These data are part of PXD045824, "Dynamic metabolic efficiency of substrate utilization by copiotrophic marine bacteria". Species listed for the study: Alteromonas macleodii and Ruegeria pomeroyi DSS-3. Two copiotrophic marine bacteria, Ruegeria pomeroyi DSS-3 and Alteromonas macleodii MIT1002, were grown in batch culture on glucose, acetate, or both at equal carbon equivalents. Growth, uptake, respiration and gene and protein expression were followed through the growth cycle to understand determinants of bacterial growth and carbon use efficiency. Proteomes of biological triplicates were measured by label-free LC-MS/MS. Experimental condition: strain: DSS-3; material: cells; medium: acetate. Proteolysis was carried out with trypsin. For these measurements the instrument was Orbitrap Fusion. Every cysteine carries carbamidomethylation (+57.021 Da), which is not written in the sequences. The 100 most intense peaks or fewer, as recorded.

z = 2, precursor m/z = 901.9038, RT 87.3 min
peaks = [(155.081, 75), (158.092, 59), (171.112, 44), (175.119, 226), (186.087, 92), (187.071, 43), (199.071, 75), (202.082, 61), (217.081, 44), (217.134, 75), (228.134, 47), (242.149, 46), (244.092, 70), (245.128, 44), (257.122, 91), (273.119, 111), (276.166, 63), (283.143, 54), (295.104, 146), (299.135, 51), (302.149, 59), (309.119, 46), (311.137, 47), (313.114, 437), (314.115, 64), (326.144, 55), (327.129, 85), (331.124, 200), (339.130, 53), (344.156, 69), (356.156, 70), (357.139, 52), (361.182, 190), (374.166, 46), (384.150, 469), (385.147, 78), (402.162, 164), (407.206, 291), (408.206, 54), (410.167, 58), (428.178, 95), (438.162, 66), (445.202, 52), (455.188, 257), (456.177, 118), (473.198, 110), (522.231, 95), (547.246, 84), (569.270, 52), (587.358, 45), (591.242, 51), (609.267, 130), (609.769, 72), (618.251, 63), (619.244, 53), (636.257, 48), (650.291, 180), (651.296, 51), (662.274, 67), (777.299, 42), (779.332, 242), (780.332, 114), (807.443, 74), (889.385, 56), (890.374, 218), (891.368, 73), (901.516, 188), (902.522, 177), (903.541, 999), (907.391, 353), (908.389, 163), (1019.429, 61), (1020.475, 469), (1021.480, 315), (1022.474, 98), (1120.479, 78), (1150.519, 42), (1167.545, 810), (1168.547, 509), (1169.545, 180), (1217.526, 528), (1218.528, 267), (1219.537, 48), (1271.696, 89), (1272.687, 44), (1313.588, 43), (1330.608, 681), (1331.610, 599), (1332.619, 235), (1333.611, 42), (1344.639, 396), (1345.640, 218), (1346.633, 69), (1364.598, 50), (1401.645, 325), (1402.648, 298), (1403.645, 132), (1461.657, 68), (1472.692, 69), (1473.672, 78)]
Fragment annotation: 158.092 [y1-NH3]; 175.119 [y1]; 186.087 [internal NA]; 199.071 [b2-H2O]; 202.082 [internal SN]; 217.081 [b2]; 242.149 [internal LQ]; 244.092 [internal QD]; 257.122 [internal NAA]; 273.119 [internal SNA]; 276.166 [y2]; 283.143 [internal YF-CO]; 311.137 [internal YF]; 313.114 [b3-H2O]; 314.115 [b3-H2O 13C]; 331.124 [b3]; 344.156 [internal SNAA]; 374.166 [a4]; 384.150 [b4-H2O]; 402.162 [b4]; 407.206 [y3]; 408.206 [y3 13C]; 445.202 [a5]; 455.188 [b5-H2O]; 473.198 [b5]; 522.231 [y4]; 618.251 [b6-H2O]; 636.257 [b6]; 650.291 [y5]; 651.296 [y5 13C]; 779.332 [y6]; 780.332 [y6 13C]; 889.385 [y7-H2O]; 907.391 [y7]; 908.389 [y7 13C]; 1020.475 [y8]; 1021.480 [y8 13C]; 1022.474 [y8 13C2]; 1150.519 [y9-NH3]; 1167.545 [y9]; 1168.547 [y9 13C]; 1169.545 [y9 13C2]; 1313.588 [y10-NH3]; 1330.608 [y10]; 1331.610 [y10 13C]; 1332.619 [y10 13C2]; 1333.611 [y10 13C3]; 1401.645 [y11]; 1402.648 [y11 13C]; 1403.645 [y11 13C2]; 1472.692 [y12]
Suggested sequence: ESNAAYFLQEQDMTR
Certainty: 99%
Modified residues: none; Molecular formula: C76H115N21O28S; Precursor error: -0.6 ppm; Matched intensity: 62%; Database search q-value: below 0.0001; Observed mass: 1801.793 Da
Probably mixed in: VGEGPFPTELDDADGER, 2+, precursor 902.40. Ions: 361.182 [y3]; 547.246 [y5]; 662.274 [y6]; 777.299 [y7]; 1019.429 [y9]; 1120.479 [y10]; 1217.526 [y11]; 1364.598 [y12]